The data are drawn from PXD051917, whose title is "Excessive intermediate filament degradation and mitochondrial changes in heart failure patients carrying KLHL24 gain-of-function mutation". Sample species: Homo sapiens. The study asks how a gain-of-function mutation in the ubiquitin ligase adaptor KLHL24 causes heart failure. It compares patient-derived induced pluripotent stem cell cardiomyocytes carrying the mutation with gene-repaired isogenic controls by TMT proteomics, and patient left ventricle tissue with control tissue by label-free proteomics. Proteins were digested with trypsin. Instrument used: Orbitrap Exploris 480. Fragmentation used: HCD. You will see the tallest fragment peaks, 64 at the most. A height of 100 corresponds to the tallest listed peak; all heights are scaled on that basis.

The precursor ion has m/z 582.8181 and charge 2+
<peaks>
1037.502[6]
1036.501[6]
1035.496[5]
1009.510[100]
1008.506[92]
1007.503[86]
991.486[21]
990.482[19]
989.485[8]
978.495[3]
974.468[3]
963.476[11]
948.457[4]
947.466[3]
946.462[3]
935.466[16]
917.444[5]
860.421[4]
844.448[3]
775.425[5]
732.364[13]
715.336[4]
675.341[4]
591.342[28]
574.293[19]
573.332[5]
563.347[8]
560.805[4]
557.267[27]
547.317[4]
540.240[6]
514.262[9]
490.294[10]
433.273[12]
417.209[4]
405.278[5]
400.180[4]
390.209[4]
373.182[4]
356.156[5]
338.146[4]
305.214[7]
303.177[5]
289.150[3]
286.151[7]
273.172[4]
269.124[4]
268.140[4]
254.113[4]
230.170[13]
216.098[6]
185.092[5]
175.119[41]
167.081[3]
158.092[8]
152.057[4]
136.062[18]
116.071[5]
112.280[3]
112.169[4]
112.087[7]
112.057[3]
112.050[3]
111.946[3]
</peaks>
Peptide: [+304.2071]-QGTPSSQR (0.99)
Modifications: a TMTpro tag on the N-terminus
Formula: C41[13C]7H82N14[15N]2O17
Error: -0.3 ppm
Backbone bonds with an ion: 6 of 7
Protein: RNA-binding protein 7 (RBM7, Q9Y580)
Protein positions: 191-198
Species: Homo sapiens
Observed mass: 1163.622 Da
Order taken from the database: P4-S5
Peak assignments:
<peaks>
1037.502[6] (?)
1036.501[6] (?)
1035.496[5] (?)
1009.510[100] (?)
1008.506[92] (?)
1007.503[86] (?)
991.486[21] (?)
990.482[19] (?)
989.485[8] (?)
978.495[3] (?)
974.468[3] (?)
963.476[11] (?)
948.457[4] (?)
947.466[3] (?)
946.462[3] (?)
935.466[16] (?)
917.444[5] (?)
860.421[4] (?)
844.448[3] (b6-H2O)
775.425[5] (b5)
732.364[13] (y7)
715.336[4] (y7-NH3)
675.341[4] (y6)
591.342[28] (b3)
574.293[19] (y5)
573.332[5] (b3-H2O)
563.347[8] (a3)
560.805[4] (?)
557.267[27] (y5-NH3)
547.317[4] (?)
540.240[6] (?)
514.262[9] (?)
490.294[10] (b2)
433.273[12] (b1)
417.209[4] (?)
405.278[5] (a1)
400.180[4] (int(PSSQ))
390.209[4] (y3)
373.182[4] (y3-NH3)
356.156[5] (?)
338.146[4] (?)
305.214[7] (cleaved tag)
303.177[5] (y2)
289.150[3] (?)
286.151[7] (y2-NH3)
273.172[4] (?)
269.124[4] (?)
268.140[4] (?)
254.113[4] (?)
230.170[13] (?)
216.098[6] (?)
185.092[5] (?)
175.119[41] (y1)
167.081[3] (?)
158.092[8] (y1-NH3)
152.057[4] (?)
136.062[18] (?)
116.071[5] (?)
112.280[3] (?)
112.169[4] (?)
112.087[7] (immonium R-NH3)
112.057[3] (?)
112.050[3] (?)
111.946[3] (?)
</peaks>